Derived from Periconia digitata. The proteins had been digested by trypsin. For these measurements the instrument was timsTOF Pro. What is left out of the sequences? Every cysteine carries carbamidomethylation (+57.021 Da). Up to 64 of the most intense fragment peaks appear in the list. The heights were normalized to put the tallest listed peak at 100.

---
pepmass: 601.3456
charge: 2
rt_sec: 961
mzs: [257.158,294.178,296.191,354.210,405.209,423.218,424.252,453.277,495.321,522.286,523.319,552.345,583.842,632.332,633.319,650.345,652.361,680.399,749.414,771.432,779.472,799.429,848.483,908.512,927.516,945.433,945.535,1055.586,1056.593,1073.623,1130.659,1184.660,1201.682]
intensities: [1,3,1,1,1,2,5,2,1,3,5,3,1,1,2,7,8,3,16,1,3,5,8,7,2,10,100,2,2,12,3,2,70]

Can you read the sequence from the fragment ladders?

A neutral mass of 1200.677 Da follows from the precursor at m/z 601.3456 with charge 2+.

For the y series, read from the C-terminus and start from water plus a proton (19.018):
y2 294.178: +275.160 = a gap consistent with F + K
y3 423.218: +129.040 = E
y4 522.286: +99.068 = V
y5 650.345: +128.059 = Q
y6 749.414: +99.069 = V
y7 848.483: +99.069 = V
y8 945.535: +97.052 = P
y9 1073.623: +128.088 = K
y10 1130.659: +57.036 = G
Delta (MH+ - last y): 71.02 = A

b fragments, read from the N-terminus, starting with one proton (1.007):
b(n) 257.158: +256.151 = a gap consistent with K + Q
b(n) 354.210: +97.052 = P
b(n) 453.277: +99.067 = V
b(n) 552.345: +99.068 = V
b(n) 680.399: +128.054 = Q
b(n) 779.472: +99.073 = V
b(n) 908.512: +129.040 = E
b(n) 1055.586: +147.074 = F
Gap between the last b ion and the whole peptide (MH+, less water): 128.09 = K

Assigned peptide AGKPVVQVEFK, theoretical mass 1200.687 Da.

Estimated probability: 0.99
Fragment matches:
257.158: b3
294.178: y2
354.210: b4
405.209: y3-18
423.218: y3
424.252: internal PVVQ
453.277: b5
522.286: y4
523.319: internal PVVQV
552.345: b6
632.332: y5-18
633.319: y5-17
650.345: y5
652.361: internal PVVQVE
680.399: b7
749.414: y6
779.472: b8
848.483: y7
908.512: b9
927.516: y8-18
945.535: y8
1055.586: b10
1056.593: y9-17
1073.623: y9
1130.659: y10
1201.682: parent